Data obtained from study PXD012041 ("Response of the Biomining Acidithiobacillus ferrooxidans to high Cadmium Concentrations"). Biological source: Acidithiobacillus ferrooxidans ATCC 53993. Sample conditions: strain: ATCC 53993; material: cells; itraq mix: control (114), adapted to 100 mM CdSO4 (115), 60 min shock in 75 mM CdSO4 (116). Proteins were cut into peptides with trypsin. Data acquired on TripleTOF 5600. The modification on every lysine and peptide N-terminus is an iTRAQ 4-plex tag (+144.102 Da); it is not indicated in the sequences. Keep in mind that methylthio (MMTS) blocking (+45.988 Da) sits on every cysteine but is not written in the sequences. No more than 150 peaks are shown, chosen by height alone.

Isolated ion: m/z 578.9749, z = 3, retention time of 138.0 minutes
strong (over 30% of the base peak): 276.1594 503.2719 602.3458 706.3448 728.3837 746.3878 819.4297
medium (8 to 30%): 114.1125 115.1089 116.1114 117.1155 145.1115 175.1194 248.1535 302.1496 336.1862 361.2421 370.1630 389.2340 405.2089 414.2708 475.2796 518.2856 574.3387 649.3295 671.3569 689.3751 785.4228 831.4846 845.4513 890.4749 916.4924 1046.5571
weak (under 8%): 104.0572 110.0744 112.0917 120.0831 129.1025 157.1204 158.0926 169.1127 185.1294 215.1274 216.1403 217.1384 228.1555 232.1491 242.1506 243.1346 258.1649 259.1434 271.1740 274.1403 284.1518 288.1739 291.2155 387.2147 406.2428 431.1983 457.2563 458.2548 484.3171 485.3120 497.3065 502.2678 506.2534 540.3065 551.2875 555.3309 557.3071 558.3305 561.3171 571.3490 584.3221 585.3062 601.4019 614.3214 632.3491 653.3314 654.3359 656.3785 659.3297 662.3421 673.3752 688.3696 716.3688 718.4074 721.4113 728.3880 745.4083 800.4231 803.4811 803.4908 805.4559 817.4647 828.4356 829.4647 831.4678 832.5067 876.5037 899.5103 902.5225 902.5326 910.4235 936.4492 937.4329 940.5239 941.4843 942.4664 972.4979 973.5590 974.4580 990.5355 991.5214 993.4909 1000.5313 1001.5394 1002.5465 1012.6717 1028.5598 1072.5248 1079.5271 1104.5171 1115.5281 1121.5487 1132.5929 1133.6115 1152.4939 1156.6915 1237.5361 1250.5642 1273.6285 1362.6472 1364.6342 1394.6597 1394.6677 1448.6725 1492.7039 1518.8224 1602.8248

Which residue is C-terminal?
Arginine, symbol R.

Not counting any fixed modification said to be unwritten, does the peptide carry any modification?
No.

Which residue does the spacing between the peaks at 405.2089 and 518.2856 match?
Measured gap 113.0767 versus residue mass 113.0841: a match to leucine or isoleucine (L/I).

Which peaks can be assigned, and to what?
114.1125,reporter
115.1089,reporter
116.1114,reporter
117.1155,reporter
158.0926,y1-NH3
175.1194,y1
248.1535,a1
259.1434,y2-NH3
276.1594,y2
302.1496,int LGM
361.2421,a2
389.2340,b2
405.2089,y3
475.2796,a3
503.2719,b3
518.2856,y4
584.3221,b4-H2O
585.3062,b4-NH3
602.3458,b4
649.3295,y5
671.3569,b5-H2O
689.3751,b5
706.3448,y6
728.3880,b6-H2O
746.3878,b6
817.4647,a7
819.4297,y7
828.4356,b7-NH3
845.4513,b7
890.4749,y8
916.4924,b8
972.4979,y9-NH3
1028.5598,y10-H2O
1046.5571,y10
1133.6115,y11

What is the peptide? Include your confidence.
#1 MINVSGVALGMIETR	almost certain

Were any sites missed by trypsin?
No missed cleavages.

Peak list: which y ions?
y1, y2, y3, y4, y5, y6, y7, y8, y10 and y11.

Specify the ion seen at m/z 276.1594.
Peak at m/z 276.1594, assigned y2: the last 2 residues (TR), charge 1+.